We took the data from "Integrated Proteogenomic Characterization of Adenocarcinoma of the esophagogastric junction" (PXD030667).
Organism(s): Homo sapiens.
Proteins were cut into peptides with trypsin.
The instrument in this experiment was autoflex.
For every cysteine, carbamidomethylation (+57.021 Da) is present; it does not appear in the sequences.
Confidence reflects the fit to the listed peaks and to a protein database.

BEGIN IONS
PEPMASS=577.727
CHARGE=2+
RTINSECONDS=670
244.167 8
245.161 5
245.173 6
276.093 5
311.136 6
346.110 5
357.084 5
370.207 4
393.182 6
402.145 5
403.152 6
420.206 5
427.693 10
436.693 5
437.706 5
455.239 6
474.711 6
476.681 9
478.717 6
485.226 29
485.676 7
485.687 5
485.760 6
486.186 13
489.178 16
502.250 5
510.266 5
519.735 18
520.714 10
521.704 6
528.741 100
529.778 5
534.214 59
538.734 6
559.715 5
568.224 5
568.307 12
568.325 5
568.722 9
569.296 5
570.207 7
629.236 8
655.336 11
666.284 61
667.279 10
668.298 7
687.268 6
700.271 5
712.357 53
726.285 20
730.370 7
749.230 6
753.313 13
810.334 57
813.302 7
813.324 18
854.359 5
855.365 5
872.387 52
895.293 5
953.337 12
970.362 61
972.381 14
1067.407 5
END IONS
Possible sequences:
- SPCGSPTGS[Phospho]PK [0.95]
Mods: phosphorylation on S9 | Chemical formula: C43H72N13O20PS | Monoisotopic mass: 1153.4475 Da | Share of listed intensity explained: 71% | Source protein: E3 ubiquitin-protein ligase CBL-B (CBLB, Q13191) | Species: Homo sapiens | Residues the ladder does not order: P6-T7, G8-S9, P10-K11
Fragment ions: {"244.167": "y2+", "370.207": "y4-H3PO4+", "402.145": "b4+", "436.693": "y9-H3PO4++", "476.681": "y9-H2O++", "485.226": "y10-H3PO4++", "485.687": "y9++", "489.178": "b5+", "528.741": "precursor-H3PO4++", "534.214": "y10++", "568.224": "b6-H2O+", "568.307": "y6-H3PO4+", "568.722": "precursor-H2O++", "655.336": "y7-H3PO4+", "666.284": "y6+", "687.268": "b7+", "712.357": "y8-H3PO4+", "726.285": "b8-H2O+", "753.313": "y7+", "810.334": "y8+", "813.324": "b9-H3PO4+", "872.387": "y9-H3PO4+", "953.337": "y9-NH3+", "970.362": "y9+", "1067.407": "y10+"}